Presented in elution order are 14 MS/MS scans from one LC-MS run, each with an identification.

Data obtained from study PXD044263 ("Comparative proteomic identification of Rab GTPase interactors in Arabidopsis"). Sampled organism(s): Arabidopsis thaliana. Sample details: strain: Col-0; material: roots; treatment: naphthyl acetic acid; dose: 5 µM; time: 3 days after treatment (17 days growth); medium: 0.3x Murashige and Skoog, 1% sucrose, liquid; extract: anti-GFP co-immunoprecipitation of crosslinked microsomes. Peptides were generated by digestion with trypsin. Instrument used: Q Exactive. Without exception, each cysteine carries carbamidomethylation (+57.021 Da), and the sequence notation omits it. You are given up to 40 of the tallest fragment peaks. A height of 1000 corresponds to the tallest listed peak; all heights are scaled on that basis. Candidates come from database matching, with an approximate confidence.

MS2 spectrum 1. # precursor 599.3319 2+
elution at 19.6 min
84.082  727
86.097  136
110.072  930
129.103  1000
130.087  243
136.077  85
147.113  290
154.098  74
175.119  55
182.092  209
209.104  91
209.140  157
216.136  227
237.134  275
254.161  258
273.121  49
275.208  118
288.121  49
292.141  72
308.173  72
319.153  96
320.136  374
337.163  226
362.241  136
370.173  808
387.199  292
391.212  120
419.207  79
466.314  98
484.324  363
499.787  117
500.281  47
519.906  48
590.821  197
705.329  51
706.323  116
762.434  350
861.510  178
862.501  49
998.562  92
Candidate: QAHVSAELSKK
P(correct): 0.99
Intensity explained: 73%
Assigned peaks:
84.082: immonium K-NH3
86.097: immonium L/I
110.072: immonium H
129.103: y1-H2O
130.087: y1-NH3
147.113: y1
182.092: b2-H2O
209.104: int(AH)
209.140: int(HV-CO)
216.136: int(SK)
237.134: int(HV)
275.208: y2
288.121: int(SAE)
308.173: int(AHV)
319.153: b3-H2O
320.136: b3-NH3
337.163: b3
362.241: y3
419.207: b4-NH3
499.787: y9(2+)
590.821: p-NH3(2+)
705.329: b7-H2O
706.323: b7-NH3
762.434: y7
861.510: y8
998.562: y9

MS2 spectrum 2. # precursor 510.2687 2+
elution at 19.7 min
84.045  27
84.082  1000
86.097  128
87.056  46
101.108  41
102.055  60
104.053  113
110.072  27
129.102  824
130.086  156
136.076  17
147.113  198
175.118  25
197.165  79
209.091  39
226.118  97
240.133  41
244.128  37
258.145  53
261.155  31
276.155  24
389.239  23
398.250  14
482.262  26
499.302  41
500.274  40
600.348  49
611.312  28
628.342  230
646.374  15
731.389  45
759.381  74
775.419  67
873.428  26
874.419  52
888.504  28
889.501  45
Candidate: RLQTEMNK
P(correct): 0.99
Intensity explained: 82%
Assigned peaks:
84.045: immonium E-H2O
84.082: immonium K-NH3
86.097: immonium L/I
87.056: immonium N
101.108: immonium K
102.055: immonium E
104.053: immonium M
129.102: y1-H2O
130.086: y1-NH3
147.113: y1
244.128: y2-NH3
261.155: y2
398.250: b3
499.302: b4
600.348: a5
611.312: b5-NH3
628.342: b5
731.389: a6
759.381: b6
873.428: b7
Probably mixed in: KIEEKLEK/2 at m/z 508.80, with y2 276.155, y3 389.239, b4 500.274, y5 646.374, y6 775.419, y7 888.504

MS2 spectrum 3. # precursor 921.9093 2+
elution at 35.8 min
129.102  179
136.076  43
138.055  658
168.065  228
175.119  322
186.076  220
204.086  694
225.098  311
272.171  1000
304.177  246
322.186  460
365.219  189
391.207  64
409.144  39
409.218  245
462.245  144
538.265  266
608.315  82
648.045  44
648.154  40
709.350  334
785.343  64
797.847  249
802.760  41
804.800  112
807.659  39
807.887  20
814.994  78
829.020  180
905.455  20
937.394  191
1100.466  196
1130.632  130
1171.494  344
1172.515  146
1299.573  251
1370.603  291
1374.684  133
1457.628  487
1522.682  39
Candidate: AIHSAQAYSM(+15.99)NDEFSR
P(correct): 0.90
Intensity explained: 40%
Assigned peaks:
136.076: immonium Y
175.119: y1
304.177: b3-H2O
322.186: b3
391.207: b4-H2O
409.218: b4
462.245: b5-H2O
538.265: y4
608.315: b6
937.394: y8-CH4SO
1100.466: y9-CH4SO
1171.494: y10-CH4SO
1172.515: b11-H2O
1370.603: y12-CH4SO
1457.628: y13-CH4SO

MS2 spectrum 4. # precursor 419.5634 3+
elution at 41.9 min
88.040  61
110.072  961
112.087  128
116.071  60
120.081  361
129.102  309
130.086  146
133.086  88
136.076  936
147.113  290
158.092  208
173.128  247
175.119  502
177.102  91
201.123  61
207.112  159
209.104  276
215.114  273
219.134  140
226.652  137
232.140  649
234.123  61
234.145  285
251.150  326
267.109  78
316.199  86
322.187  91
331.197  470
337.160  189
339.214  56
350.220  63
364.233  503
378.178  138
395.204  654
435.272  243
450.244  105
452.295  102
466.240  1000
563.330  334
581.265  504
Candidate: LLHAQLDAYGR
P(correct): 0.98
Intensity explained: 71%
Assigned peaks:
88.040: immonium D
110.072: immonium H
112.087: immonium R-NH3
136.076: immonium Y
158.092: y1-NH3
175.119: y1
209.104: int(HA)
215.114: y2-NH3
232.140: y2
251.150: int(LH)
322.187: int(LHA)
337.160: int(HAQ)
364.233: b3
378.178: y3-NH3
395.204: y3
435.272: b4
450.244: int(LHAQ)
466.240: y4
563.330: b5
581.265: y5

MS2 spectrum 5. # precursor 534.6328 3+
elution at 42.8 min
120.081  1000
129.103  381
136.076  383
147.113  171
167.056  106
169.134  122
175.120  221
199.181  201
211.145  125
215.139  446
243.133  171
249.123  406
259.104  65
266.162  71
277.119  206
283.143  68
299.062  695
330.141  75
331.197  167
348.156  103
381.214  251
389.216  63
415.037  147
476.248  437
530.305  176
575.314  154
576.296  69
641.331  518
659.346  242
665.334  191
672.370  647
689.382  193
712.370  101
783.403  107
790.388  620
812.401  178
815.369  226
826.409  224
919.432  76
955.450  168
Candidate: KHFYILQPVSGNAK
P(correct): 0.99
Intensity explained: 38%
Assigned peaks:
120.081: immonium F
129.103: y1-H2O
136.076: immonium Y
147.113: y1
259.104: int(SGN)
266.162: b2
330.141: int(SGNA)
389.216: y4
476.248: y5
575.314: y6
576.296: b4
672.370: y7
689.382: b5
783.403: y8-NH3
Probably mixed in: IENAPYSFK/2 at m/z 534.77, with b2 243.133, y3 381.214, y5 641.331, y6 712.370, y7 826.409, y8 955.450

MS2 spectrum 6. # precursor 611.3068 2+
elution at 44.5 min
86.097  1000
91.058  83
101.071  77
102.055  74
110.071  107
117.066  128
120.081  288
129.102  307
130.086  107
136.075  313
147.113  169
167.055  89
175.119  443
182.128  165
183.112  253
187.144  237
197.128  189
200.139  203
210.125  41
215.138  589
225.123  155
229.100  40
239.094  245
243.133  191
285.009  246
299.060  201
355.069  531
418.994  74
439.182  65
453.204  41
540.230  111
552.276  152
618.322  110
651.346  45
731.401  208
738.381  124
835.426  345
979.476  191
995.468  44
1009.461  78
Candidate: ELGSPSVVYDR
P(correct): 0.99
Intensity explained: 45% | From protein: Urea-proton symporter DUR3 (DUR3, F4KD71)
Assigned peaks:
86.097: immonium L/I
102.055: a1
136.075: immonium Y
175.119: y1
215.138: a2
225.123: b2-H2O
243.133: b2
453.204: y3
552.276: y4
651.346: y5
738.381: y6
835.426: y7
979.476: y9

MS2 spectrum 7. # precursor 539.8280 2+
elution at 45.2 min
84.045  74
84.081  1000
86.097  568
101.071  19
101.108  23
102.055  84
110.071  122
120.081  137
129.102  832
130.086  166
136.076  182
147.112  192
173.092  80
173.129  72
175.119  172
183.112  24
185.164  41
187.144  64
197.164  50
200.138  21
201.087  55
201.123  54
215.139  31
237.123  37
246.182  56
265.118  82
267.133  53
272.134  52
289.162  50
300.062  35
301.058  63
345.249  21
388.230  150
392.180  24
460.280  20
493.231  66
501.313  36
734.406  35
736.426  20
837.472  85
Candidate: KLTYIDVVK
P(correct): 0.99
Intensity explained: 66%
Assigned peaks:
84.081: immonium K-NH3
86.097: immonium L/I
101.108: a1
129.102: y1-H2O
130.086: y1-NH3
136.076: immonium Y
147.112: y1
246.182: y2
345.249: y3
392.180: int(YID)
460.280: y4
493.231: int(TYID)
734.406: b6
736.426: y6
837.472: y7

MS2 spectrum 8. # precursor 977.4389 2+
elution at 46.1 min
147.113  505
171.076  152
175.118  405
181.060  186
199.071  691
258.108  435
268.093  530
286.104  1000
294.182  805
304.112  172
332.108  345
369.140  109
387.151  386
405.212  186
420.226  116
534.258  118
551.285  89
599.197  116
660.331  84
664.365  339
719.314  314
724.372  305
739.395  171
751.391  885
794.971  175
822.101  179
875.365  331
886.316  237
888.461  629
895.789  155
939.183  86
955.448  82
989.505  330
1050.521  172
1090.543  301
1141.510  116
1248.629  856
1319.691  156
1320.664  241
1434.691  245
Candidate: (+42.01)-SSSTDDAGTTTHSLQEFK
P(correct): 0.99
Intensity explained: 66%
Assigned peaks:
147.113: y1
199.071: b2-H2O
258.108: int(QE)
286.104: b3-H2O
294.182: y2
304.112: b3
332.108: int(TDD)
387.151: b4-H2O
405.212: y3-H2O
534.258: y4-NH3
551.285: y4
660.331: y12(2+)
664.365: y5
751.391: y6
888.461: y7
989.505: y8
1090.543: y9
1248.629: y11
1434.691: y13

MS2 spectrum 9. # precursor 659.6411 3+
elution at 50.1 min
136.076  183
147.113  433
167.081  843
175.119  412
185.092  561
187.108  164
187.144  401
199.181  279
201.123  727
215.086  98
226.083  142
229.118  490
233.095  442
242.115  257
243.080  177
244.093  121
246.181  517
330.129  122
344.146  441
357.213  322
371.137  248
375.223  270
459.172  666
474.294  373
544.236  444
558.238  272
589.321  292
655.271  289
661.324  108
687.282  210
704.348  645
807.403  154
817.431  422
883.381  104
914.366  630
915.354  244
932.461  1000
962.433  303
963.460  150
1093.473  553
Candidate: EMQGKENDIDLDDVEVK
P(correct): 0.99
Intensity explained: 60%
Assigned peaks:
147.113: y1
201.123: int(DI-CO)
226.083: int(EN-H2O)
229.118: int(DI)
233.095: a2
243.080: b2-H2O
244.093: int(EN)
246.181: y2
330.129: int(DDV)
344.146: int(DID)
357.213: y3-H2O
371.137: b3-H2O
375.223: y3
459.172: int(DLDD)
474.294: y4
589.321: y5
704.348: y6
817.431: y7
914.366: b8-H2O
915.354: b8-NH3
932.461: y8

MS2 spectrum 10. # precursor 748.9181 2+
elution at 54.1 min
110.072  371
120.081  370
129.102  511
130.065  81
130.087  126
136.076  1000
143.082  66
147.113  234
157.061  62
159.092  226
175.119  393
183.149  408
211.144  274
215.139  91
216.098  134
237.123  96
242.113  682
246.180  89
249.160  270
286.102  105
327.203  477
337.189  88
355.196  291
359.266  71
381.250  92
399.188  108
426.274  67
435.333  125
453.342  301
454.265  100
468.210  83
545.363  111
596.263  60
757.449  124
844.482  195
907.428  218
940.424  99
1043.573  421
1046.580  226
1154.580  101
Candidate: SGPLVAQSPDSVIVK
P(correct): 0.99
Intensity explained: 42%
Assigned peaks:
129.102: y1-H2O
130.087: y1-NH3
147.113: y1
242.113: b3
246.180: y2
327.203: a4
337.189: b4-H2O
355.196: b4
359.266: y3
381.250: int(PLVA)
399.188: int(PDSV)
426.274: a5
454.265: b5
545.363: y5
757.449: y7
844.482: y8
1043.573: y10

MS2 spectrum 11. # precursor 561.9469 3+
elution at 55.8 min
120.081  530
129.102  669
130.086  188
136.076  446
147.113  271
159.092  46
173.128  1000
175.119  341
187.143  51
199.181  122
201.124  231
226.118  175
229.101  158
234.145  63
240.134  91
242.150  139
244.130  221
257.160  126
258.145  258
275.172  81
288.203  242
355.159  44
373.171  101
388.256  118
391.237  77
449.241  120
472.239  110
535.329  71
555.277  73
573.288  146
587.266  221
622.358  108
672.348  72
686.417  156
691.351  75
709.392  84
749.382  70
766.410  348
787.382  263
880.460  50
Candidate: SIDKEVDMGSSFLQK
P(correct): 0.99
Intensity explained: 68%
Assigned peaks:
120.081: immonium F
129.102: y1-H2O
130.086: y1-NH3
147.113: y1
173.128: a2
201.124: b2
242.150: int(LQ)
244.130: int(DK)
257.160: y2-H2O
258.145: y2-NH3
275.172: y2
355.159: int(DKE-H2O)
373.171: int(DKE)
388.256: y3
472.239: int(DKEV)
535.329: y4
555.277: b5-H2O
573.288: b5
622.358: y5
709.392: y6
749.382: y7-NH3
766.410: y7
787.382: b7

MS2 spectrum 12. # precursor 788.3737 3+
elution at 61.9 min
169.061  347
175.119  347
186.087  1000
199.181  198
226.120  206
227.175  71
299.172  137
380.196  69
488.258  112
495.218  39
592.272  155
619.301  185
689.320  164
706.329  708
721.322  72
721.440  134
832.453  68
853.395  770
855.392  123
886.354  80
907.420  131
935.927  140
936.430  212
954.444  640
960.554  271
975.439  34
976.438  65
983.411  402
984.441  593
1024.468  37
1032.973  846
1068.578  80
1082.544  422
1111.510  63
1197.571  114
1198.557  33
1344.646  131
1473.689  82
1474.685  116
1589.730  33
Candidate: GQLPPGPQDEFDKTFSMNQAR
P(correct): 0.99
Intensity explained: 80%
Assigned peaks:
169.061: b2-NH3
175.119: y1
186.087: b2
226.120: int(PQ)
299.172: b3
380.196: int(PGPQ)
488.258: y4
495.218: int(PGPQD)
592.272: int(PPGPQD)
619.301: y5
706.329: y6
853.395: y7
907.420: y15(2+)
935.927: y16(2+)
936.430: y8-H2O
954.444: y8
975.439: y17-H2O(2+)
984.441: y17(2+)
1024.468: y18-NH3(2+)
1032.973: y18(2+)
1082.544: y9
1197.571: y10
1344.646: y11
1473.689: y12
1474.685: y12 13C

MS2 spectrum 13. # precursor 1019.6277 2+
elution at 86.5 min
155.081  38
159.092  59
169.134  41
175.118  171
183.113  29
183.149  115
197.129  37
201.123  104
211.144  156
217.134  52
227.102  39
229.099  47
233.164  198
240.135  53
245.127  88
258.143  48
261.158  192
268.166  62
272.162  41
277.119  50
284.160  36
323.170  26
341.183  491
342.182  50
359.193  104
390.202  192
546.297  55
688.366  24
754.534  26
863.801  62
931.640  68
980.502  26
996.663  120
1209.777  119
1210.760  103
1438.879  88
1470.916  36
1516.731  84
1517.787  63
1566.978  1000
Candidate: TGISIPFINVLELRPLKK
P(correct): 0.90
Intensity explained: 56%
Assigned peaks:
183.113: int(IS-H2O)
183.149: int(IP-CO)
201.123: int(IS)
211.144: int(IP)
217.134: int(PF-CO)
245.127: int(PF)
272.162: b3
341.183: b4-H2O
359.193: b4
754.534: y6
996.663: y8
1209.777: y10
1566.978: y13

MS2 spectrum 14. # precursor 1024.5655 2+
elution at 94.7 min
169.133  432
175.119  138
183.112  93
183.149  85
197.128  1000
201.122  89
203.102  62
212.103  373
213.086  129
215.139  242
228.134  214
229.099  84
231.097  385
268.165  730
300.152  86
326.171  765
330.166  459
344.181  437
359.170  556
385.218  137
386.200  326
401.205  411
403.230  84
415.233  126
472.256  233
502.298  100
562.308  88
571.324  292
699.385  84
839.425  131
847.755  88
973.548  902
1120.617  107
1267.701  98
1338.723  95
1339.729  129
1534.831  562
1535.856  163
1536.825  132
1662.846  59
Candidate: ITEVAPVAFFPNFLVQQK
P(correct): 0.99
Intensity explained: 84%
Assigned peaks:
197.128: b2-H2O
203.102: int(TE-CO)
212.103: int(PN)
213.086: int(TE-H2O)
215.139: b2
228.134: int(VQ)
231.097: int(TE)
268.165: int(VAP)
326.171: b3-H2O
330.166: int(TEV)
344.181: b3
359.170: int(FPN)
385.218: y3-H2O
386.200: y3-NH3
401.205: int(TEVA)
403.230: y3
415.233: int(PVAF)
472.256: int(PNFL)
502.298: y4
571.324: int(PNFLV)
699.385: int(PNFLVQ)
973.548: y8
1120.617: y9
1338.723: y11
1339.729: y11 13C
1534.831: y13